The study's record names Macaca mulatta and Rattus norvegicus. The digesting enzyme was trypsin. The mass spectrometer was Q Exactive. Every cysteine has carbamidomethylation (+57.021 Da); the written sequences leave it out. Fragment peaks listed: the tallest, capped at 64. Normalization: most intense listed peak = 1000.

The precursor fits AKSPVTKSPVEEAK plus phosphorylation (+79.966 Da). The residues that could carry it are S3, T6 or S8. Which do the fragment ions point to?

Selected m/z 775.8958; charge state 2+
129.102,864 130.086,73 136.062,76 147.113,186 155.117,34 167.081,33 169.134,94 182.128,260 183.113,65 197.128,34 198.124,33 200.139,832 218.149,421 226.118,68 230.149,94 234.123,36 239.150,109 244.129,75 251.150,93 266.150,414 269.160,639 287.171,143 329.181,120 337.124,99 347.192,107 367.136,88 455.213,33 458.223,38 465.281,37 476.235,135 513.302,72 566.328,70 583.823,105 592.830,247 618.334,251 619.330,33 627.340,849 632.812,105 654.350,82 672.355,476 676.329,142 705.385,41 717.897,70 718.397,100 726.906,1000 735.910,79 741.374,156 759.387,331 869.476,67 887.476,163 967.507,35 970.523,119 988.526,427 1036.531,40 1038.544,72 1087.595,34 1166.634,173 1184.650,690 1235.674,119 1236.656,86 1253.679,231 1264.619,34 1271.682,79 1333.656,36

The peptide is AKS[Phospho]PVTKSPVEEAK, with the modification on S3. For y11^2 at 592.830, y9 at 988.526 and y11 at 1184.650, S3 gives a match and placement on T6 gives none. For y7 at 759.387, y9 at 988.526 and y11 at 1184.650, S3 gives a match and placement on S8 gives none.

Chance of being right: 0.99
Fragment ions: 129.102 (y1-18) | 130.086 (y1-17) | 147.113 (y1) | 169.134 (internal-PV-28) | 182.128 (b2-18) | 183.113 (b2-17) | 197.128 (internal-PV) | 200.139 (b2) | 218.149 (y2) | 230.149 (internal-TK) | 269.160 (b3-98) | 329.181 (y3-18) | 347.192 (y3) | 367.136 (b3) | 455.213 (internal-PVEE) | 458.223 (y4-18) | 465.281 (b5-98) | 476.235 (y4) | 513.302 (internal-PVTKS) | 566.328 (b6-98) | 583.823 (y11-18^2) | 592.830 (y11^2) | 618.334 (b12-98^2) | 627.340 (y12-98^2) | 654.350 (y6-18) | 672.355 (y6) | 676.329 (y12^2) | 726.906 (p-98^2) | 741.374 (y7-18) | 759.387 (y7) | 869.476 (y8-18) | 887.476 (y8) | 970.523 (y9-18) | 988.526 (y9) | 1087.595 (y10) | 1166.634 (y11-18) | 1184.650 (y11) | 1253.679 (y12-98)